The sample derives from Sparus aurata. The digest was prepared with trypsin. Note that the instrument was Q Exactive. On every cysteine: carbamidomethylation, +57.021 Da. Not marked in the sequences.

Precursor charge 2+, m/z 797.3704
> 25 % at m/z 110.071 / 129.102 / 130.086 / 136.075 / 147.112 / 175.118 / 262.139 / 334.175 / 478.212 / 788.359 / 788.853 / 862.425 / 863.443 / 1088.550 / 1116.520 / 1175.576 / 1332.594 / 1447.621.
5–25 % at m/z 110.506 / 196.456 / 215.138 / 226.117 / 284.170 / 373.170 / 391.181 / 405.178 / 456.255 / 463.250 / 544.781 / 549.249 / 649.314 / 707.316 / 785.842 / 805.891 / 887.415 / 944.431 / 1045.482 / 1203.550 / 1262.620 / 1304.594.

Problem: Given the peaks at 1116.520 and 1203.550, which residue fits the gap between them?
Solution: gap=87.030; residue=serine (S); residue mass=87.032

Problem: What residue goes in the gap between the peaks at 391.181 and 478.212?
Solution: Measured gap 87.031 versus residue mass 87.032: a match to serine (S).

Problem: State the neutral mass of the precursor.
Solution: Neutral mass: 1592.726 Da; formula: (m/z − 1.00728) × 2.

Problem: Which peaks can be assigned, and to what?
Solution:
y1-H2O: 129.102
y1-NH3: 130.086
y1: 147.112
y2: 262.139
y3-H2O: 373.170
y3: 391.181
b4: 456.255
y4: 478.212
y5: 549.249
y7: 707.316
prec-H2O 2+: 788.359
prec-NH3 2+: 788.853
b7: 887.415
b8: 944.431
b9: 1045.482
b10: 1116.520
b11: 1203.550
a12: 1304.594
b12: 1332.594
b13: 1447.621

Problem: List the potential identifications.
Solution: RLGEMWNGTASEDK (confident)

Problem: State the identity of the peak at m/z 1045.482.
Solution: The annotation at m/z 1045.482 is b9, which stands for the first 9 residues (RLGEMWNGT), charge 1+.

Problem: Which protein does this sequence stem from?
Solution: High mobility group-T protein-like (LOC115594324, A0A671YGC2), residues 127 to 140.